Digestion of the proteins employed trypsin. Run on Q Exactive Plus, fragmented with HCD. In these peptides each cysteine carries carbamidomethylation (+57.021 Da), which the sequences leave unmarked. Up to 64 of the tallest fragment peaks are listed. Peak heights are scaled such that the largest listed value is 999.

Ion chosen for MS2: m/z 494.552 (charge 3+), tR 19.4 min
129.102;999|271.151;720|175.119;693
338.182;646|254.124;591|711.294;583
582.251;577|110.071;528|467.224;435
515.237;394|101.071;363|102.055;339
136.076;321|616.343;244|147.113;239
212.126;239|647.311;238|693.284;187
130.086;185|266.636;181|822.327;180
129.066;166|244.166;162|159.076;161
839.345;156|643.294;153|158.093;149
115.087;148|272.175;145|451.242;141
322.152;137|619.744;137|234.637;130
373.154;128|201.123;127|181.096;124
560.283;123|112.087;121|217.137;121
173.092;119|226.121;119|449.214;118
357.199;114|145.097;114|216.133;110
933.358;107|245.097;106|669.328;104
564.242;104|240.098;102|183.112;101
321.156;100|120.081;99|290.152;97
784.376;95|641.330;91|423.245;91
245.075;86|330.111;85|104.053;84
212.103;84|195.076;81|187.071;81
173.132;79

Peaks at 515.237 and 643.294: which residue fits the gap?
Measured gap 128.057 versus residue mass 128.059: a match to glutamine (Q).

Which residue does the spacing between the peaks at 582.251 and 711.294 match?
The match is glutamate (E): gap 129.043, residue mass 129.043.

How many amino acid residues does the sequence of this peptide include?
It contains 11 residues.

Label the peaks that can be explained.
immonium Q 101.071
immonium E 102.055
immonium M 104.053
immonium R-17 112.087
immonium Y 136.076
y1-17 158.093
y1 175.119
int(ED) 245.075
int(PM[Oxidation]) 245.097
b2-17 254.124
b2 271.151
y2-17 321.156
b5^2 322.152
y2 338.182
int(PM[Oxidation]Q) 373.154
y3-18 449.214
b4-64 451.242
y3 467.224
b4 515.237
y4-18 564.242
y4 582.251
b5 643.294
y5-18 693.284
y5 711.294
y6-17 822.327
y6 839.345

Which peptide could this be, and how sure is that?
NRPM[Oxidation]QQEDEYR, probability 0.99

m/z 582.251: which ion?
The identity of the m/z 582.251 peak is y4: the last 4 residues (DEYR), charge 1+.

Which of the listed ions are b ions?
b2, b4 and b5.